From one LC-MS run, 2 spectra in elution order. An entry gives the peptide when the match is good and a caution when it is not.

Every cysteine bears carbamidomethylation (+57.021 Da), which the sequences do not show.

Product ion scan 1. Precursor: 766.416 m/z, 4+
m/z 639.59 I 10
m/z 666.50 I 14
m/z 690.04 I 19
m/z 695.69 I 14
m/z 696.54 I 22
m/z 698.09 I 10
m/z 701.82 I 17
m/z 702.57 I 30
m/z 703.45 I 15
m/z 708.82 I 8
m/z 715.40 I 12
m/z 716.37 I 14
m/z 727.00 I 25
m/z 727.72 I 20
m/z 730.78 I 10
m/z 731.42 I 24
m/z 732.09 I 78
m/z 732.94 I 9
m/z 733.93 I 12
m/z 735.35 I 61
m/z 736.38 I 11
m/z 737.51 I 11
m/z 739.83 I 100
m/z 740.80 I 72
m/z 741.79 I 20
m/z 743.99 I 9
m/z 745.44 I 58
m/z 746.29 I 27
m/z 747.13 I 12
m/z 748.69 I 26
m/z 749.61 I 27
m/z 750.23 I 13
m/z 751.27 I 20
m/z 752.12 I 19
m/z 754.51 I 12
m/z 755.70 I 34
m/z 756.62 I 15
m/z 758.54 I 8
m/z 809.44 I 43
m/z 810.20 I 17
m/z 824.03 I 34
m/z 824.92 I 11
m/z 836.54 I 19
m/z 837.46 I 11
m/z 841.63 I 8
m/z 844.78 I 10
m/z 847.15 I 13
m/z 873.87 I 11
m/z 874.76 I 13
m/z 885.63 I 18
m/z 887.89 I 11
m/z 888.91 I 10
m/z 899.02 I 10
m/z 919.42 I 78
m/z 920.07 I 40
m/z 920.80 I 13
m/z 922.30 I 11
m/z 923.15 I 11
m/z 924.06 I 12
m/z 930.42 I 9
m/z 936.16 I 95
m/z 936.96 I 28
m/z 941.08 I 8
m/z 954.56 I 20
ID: no peptide assigned

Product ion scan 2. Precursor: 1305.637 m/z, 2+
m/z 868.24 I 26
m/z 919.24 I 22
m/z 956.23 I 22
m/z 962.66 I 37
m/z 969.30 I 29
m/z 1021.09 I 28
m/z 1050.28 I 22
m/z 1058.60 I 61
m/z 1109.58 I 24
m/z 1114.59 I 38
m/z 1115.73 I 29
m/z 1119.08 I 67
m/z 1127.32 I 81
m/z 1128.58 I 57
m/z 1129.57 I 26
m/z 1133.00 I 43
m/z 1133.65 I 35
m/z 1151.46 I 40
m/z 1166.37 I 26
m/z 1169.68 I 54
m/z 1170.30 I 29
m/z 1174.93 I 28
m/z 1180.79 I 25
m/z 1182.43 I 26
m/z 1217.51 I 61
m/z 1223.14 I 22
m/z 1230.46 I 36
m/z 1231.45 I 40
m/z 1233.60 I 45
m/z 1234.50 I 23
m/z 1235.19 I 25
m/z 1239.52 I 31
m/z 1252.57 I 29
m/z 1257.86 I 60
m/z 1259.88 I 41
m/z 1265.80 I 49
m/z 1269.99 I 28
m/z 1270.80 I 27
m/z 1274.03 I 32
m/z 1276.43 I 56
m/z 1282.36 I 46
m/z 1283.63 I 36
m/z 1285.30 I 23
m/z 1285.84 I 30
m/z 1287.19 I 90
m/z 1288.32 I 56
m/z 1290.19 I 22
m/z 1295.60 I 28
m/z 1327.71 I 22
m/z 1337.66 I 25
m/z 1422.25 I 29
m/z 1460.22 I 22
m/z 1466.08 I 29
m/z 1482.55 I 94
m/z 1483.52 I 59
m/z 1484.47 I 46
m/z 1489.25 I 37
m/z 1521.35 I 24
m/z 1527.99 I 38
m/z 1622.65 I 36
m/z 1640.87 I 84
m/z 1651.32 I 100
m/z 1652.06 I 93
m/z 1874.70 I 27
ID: none found

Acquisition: Peptides were generated by digestion with trypsin. The experiment used CID for fragmentation. Fragment m/z values are accurate only to about 0.5.